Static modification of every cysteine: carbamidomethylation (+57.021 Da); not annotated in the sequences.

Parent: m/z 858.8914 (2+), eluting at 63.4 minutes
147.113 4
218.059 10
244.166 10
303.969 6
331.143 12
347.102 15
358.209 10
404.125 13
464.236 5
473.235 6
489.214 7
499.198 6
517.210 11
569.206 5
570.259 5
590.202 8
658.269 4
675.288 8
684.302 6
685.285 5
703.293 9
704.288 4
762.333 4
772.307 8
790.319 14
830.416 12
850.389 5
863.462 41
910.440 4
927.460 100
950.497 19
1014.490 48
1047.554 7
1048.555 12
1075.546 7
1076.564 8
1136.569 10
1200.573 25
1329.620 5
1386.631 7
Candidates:
1) IGCGEWSPPM[Oxidation]IDNPK (99%)
Modified residues: oxidation on M10
Theoretical neutral mass: 1715.7647 Da
Share of listed intensity explained: 84%
Bond coverage: 10 of 14
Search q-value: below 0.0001
Measured neutral mass: 1715.768 Da
Residues the ladder does not order: I1-C3, P9-I11
Peak identities:
- y1, 147.113
- GC internal, 218.059
- y2, 244.166
- b3, 331.143
- CGE internal, 347.102
- y3, 358.209
- GCGE internal, 404.125
- y8^2, 464.236
- y4, 473.235
- a5, 489.214
- b5-18, 499.198
- b5, 517.210
- PPM[Oxidation]ID internal, 570.259
- PPM[Oxidation]IDN internal, 684.302
- b6-18, 685.285
- b6, 703.293
- b7-18, 772.307
- b7, 790.319
- y7, 830.416
- parent-17^2, 850.389
- y8-64, 863.462
- y8-17, 910.440
- y8, 927.460
- y9-64, 950.497
- y9, 1014.490
- y10, 1200.573
- y11, 1329.620
- y12, 1386.631

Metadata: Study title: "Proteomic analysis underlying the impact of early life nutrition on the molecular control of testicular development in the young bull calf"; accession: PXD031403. This sample is of Bos taurus origin. Conditions of this sample: material: testes parenchyma. Protease: trypsin. Instrument: Q Exactive; fragmentation: HCD.